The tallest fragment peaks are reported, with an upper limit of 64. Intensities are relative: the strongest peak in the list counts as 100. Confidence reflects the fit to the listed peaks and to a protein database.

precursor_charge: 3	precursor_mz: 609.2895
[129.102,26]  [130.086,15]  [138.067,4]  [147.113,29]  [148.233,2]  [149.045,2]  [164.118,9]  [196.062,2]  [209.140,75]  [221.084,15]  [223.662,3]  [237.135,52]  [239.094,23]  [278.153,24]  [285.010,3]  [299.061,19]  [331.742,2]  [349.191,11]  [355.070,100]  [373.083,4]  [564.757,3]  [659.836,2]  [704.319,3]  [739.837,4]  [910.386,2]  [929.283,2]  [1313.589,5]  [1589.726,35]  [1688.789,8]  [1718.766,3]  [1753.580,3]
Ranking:
* HVTADRYESSPYAAMK (strong, 90%)
Modified residues: none; Chemical formula: C79H120N22O26S; Theoretical neutral mass: 1824.8465 Da; Precursor error: +0.1 ppm; Intensity explained: 56%; Backbone bonds with an ion: 5 of 15; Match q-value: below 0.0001; Source protein: Small ribosomal subunit protein uS11 (rps11p, A0A060HQE8); Position in protein: 45-60; Protein's organism: Nitrososphaera viennensis; Measured neutral mass: 1824.847 Da
Fragment assignments: y1 at 147.113, y2 at 278.153, y3 at 349.191, y14 at 1589.726, y15 at 1688.789, b2 at 237.135, y1-18 at 129.102, y1-17 at 130.086, b10-18(2+) at 564.757, a2 at 209.140

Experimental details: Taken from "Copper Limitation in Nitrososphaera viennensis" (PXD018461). The biological material was derived from Nitrososphaera viennensis EN76. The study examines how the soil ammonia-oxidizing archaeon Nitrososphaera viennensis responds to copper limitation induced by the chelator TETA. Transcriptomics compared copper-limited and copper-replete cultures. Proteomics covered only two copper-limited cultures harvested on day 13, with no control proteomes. Experimental condition: strain: EN76; material: cells; treatment: copper limitation (TETA chelator); time: 13 days; extract: TRIzol protein extract. The peptides come from proteins digested with trypsin. Spectra were acquired on Q Exactive Plus. Fragment m/z values are singly charged equivalents where a charge could be assigned, and as recorded otherwise.